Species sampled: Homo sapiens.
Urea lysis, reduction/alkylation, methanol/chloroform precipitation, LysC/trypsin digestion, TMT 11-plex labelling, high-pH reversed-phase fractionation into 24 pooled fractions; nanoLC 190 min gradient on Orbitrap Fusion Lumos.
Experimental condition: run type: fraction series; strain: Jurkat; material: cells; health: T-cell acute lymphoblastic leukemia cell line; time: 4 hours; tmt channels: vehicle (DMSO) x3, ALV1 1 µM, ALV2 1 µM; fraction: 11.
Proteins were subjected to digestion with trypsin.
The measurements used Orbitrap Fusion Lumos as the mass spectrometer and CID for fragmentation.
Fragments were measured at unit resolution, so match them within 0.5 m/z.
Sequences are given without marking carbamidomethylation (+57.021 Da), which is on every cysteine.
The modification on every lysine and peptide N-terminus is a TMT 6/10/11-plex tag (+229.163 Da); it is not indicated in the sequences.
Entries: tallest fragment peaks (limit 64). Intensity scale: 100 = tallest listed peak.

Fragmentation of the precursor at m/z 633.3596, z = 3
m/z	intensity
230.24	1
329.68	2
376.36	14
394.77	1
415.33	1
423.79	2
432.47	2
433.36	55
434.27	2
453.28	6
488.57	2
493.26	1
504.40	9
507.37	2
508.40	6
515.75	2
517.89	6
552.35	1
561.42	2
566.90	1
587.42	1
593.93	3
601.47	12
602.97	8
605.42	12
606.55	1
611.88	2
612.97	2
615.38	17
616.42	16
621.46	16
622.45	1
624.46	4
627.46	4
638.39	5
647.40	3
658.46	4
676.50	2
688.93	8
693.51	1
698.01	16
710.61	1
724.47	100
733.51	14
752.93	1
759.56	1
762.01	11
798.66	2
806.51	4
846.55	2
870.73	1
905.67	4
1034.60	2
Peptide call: QFSTLVESTATAGK
P(correct): 0.99
Mods: only the fixed ones; Molecular formula: C78[13C]8H142N18[15N]2O27; Calculated mass: 1897.0562 Da; Precursor mass error: +0.4 ppm; Bonds covered: 8 of 13; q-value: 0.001; Measured neutral mass: 1897.057 Da; Residues whose order the peaks leave open: Q1-L5, S8-T9
Peak annotations: y1 = 376.36 | y2 = 433.36 | y2 M+1 = 434.27 | b6 2+ = 453.28 | y3 = 504.40 | b7 2+ = 517.89 | b9-H2O 2+ = 602.97 | y4 = 605.42 | y4 M+1 = 606.55 | b9 2+ = 611.88 | parent-H2O 3+ = 627.46 | b10-H2O 2+ = 638.39 | b10 2+ = 647.40 | y5-H2O = 658.46 | y5 = 676.50 | b12-H2O 2+ = 724.47 | b12 2+ = 733.51 | b13 2+ or y13-H2O 2+ = 762.01 | b5 = 806.51 | b6 = 905.67 | b7 = 1034.60